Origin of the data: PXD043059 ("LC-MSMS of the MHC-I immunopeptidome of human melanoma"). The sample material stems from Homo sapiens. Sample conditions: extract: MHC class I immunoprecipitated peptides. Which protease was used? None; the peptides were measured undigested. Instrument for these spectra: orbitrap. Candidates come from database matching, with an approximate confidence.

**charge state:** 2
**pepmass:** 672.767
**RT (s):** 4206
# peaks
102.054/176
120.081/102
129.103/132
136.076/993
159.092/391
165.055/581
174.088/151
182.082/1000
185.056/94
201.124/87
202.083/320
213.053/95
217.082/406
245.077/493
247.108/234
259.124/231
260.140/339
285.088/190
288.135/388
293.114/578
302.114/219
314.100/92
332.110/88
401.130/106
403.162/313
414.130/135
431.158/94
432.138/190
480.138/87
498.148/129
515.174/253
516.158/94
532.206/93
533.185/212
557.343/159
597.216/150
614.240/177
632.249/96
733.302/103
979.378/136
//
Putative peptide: NSDDTVTWDEY (confidence 99%)
Mods: none; Theoretical neutral mass: 1343.5154 Da; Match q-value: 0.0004
Peak labels: 182.08 [y1], 136.08 [imm Y], 293.11 [y2-H2O], 245.08 [int. DE], 217.08 [int. DT], 159.09 [imm W], 288.14 [int. TW], 260.14 [int. TW-CO], 202.08 [b2], 403.16 [int. TWD], 515.17 [b5-H2O], 302.11 [int. WD], 533.19 [b5], 432.14 [b4], 614.24 [b6-H2O], 102.05 [imm E], 174.09 [a2], 414.13 [b4-H2O], 733.30 [b7], 632.25 [b6], 431.16 [int. WDE], 185.06 [b2-NH3], 516.16 [b5-NH3], 532.21 [int. TWDE], 314.10 [int. DDT-H2O], 332.11 [int. DDT], 201.12 [int. TV]